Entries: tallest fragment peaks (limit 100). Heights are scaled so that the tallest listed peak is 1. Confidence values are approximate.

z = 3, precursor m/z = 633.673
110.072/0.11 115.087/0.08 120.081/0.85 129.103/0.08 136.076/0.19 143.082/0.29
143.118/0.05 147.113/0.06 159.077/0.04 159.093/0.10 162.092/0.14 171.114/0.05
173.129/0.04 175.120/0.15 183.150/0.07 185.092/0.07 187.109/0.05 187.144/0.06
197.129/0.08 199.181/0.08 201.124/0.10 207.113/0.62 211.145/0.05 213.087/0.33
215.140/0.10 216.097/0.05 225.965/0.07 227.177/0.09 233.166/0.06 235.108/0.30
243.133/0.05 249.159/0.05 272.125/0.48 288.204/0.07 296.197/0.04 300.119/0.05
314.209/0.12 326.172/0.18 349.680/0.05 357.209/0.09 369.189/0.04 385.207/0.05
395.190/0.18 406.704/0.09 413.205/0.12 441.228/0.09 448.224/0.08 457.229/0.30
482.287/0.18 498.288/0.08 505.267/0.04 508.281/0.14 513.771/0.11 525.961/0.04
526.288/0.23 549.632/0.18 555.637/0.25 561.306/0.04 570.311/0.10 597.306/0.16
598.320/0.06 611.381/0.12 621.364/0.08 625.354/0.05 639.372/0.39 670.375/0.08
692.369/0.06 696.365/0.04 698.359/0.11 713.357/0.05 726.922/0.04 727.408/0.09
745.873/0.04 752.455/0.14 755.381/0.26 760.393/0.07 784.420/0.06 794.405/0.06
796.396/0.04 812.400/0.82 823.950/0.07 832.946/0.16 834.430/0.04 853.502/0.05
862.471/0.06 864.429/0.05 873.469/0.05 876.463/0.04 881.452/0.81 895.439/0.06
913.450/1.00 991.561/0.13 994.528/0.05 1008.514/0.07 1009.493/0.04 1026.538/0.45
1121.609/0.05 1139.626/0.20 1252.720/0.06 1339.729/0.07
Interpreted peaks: 175.120 y1+ +R, 288.204 y2+ +I, 482.287 y4+ +GH, 597.306 y5+ +D, 698.359 y6+ +T, 349.680 y6++, 755.381 y7+ +G, 812.400 y8+ +G, 406.704 y8++, 913.450 y9+ +T, 457.229 y9++, 1026.538 y10+ +L, 513.771 y10++, 1139.626 y11+ +L, 570.311 y11++, 1252.720 y12+ +L, 1339.729 y13+ +S, 670.375 y13++, 726.922 y14++ +L, 784.420 y15++ +D, 832.946 y16++ +P, 555.637 y16+++, 876.463 y17++ +S, 235.108 b2+ +FS, 760.393 b7+, 873.469 b8+ +L, 369.189 y7-H2O++, 794.405 y8-H2O+, 895.439 y9-H2O+, 448.224 y9-H2O++, 1008.514 y10-H2O+, 1009.493 y10-NH3+, 1121.609 y11-H2O+, 561.306 y11-H2O++, 823.950 y16-H2O++, 207.113 a2+, 159.077 TG internal, 173.129 LS-CO internal, 185.092 SP internal, 187.144 LT-CO internal, 197.129 LT-H2O internal, 199.181 LL-CO internal, 201.124 LS internal, 213.087 PD internal, 215.140 LT internal, 216.097 TGG internal, 227.177 LL internal, 296.197 LSL-H2O internal, 300.119 SPD internal, 314.209 LSL internal, 326.172 PDL internal, 413.205 SPDL internal, 526.288 PDLSL internal, 639.372 PDLSLL internal, 110.072 immonium H, 120.081 immonium F
Interpretation: FSPDLSLLLTGGTDGHIR (prob. 99%)
Formula: C84H135N23O27
Matched intensity: 67%
Bond coverage: 16 of 17
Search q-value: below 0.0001

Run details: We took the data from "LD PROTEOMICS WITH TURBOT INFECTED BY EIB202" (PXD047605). Species sampled: Scophthalmus maximus. Experimental condition: material: liver lipid droplets; time: 48 hours post-injection; treatment: PBS injection (control). The protease used was trypsin. Fragment spectra were generated by HCD and measured on Q Exactive HF.